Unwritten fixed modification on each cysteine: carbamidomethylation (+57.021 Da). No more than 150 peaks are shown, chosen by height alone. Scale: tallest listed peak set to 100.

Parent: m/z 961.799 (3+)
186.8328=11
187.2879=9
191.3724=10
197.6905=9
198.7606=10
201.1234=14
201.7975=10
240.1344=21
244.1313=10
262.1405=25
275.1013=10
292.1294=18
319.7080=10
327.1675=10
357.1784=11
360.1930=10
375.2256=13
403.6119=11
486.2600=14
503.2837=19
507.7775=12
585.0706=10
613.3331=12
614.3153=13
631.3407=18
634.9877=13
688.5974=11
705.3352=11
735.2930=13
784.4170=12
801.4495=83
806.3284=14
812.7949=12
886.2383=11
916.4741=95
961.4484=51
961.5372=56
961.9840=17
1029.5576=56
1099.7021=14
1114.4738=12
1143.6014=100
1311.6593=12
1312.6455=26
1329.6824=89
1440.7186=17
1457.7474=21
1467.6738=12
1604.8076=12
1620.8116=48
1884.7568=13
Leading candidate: GDGM[Oxidation]TSAVASIGSIYQWNLDGLQQLDK, almost certain, 99%
PTMs: oxidation on M4
Species: Saccharomyces cerevisiae
Measured neutral mass: 2882.375 Da
Residues whose order the peaks leave open: G1-V8, S10-I14, G21-L22, D26-K27
Explained peaks: 201.1234 = int(SI), 244.1313 = y2-18, 262.1405 = y2, 292.1294 = int(YQ), 357.1784 = int(QLD), 375.2256 = y3, 486.2600 = y4-17, 503.2837 = y4, 613.3331 = y5-18, 614.3153 = y5-17, 631.3407 = y5, 735.2930 = b8, 784.4170 = y7-17, 801.4495 = y7, 806.3284 = b9, 916.4741 = y8, 1029.5576 = y9, 1143.6014 = y10, 1311.6593 = y11-18, 1312.6455 = y11-17, 1329.6824 = y11, 1440.7186 = y12-17, 1457.7474 = y12, 1620.8116 = y13

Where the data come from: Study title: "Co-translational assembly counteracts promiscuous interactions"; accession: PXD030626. Sample: Saccharomyces cerevisiae. Recorded for this sample: material: affinity pull-down eluate. Enzyme: trypsin. Mass spectrometer used: Orbitrap Fusion Lumos. Fragment peaks have been charge-reduced to 1+ wherever their charge could be determined.